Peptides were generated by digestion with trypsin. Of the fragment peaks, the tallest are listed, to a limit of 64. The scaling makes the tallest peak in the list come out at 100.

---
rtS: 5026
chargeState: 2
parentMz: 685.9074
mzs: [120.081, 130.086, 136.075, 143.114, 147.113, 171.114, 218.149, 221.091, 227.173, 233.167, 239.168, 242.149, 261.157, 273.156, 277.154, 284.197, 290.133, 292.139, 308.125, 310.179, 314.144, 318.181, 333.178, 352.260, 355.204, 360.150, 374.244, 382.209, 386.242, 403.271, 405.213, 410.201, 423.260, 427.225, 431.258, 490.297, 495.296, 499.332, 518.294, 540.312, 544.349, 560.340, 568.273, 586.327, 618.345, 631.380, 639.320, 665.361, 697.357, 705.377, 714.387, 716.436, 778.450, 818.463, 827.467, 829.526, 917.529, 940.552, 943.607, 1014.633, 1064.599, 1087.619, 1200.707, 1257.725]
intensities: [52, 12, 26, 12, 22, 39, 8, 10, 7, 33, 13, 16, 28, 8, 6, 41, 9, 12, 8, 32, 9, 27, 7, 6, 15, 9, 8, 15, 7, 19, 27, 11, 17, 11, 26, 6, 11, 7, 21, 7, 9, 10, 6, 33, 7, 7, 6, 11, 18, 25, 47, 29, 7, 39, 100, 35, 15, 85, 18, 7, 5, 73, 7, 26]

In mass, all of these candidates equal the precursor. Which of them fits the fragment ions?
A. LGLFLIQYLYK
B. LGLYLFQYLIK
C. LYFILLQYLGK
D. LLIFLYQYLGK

Answer: A
Matches (b and y ions) = 13 for A, 7 for B, 3 for C and 3 for D.

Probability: 99%
Interpreted peaks: 147.113 (y1), 310.179 (y2), 423.260 (y3), 586.327 (y4), 714.387 (y5), 827.467 (y6), 940.552 (y7), 1087.619 (y8), 1200.707 (y9), 1257.725 (y10), 171.114 (b2), 284.197 (b3), 544.349 (b5), 130.086 (y1-NH3), 697.357 (y5-NH3), 277.154 (internal-YL), 318.181 (internal-GLF), 374.244 (internal-LFL), 405.213 (internal-IQY), 518.294 (internal-LIQY), 568.273 (internal-QYLY), 120.081 (imm(F)), 136.075 (imm(Y))
Likely interfering peptide: LGANAILGVSLAAAK/2 at m/z 684.91, with 218.149 (y2), 242.149 (b3), 540.312 (b6), 560.340 (y6), 716.436 (y8)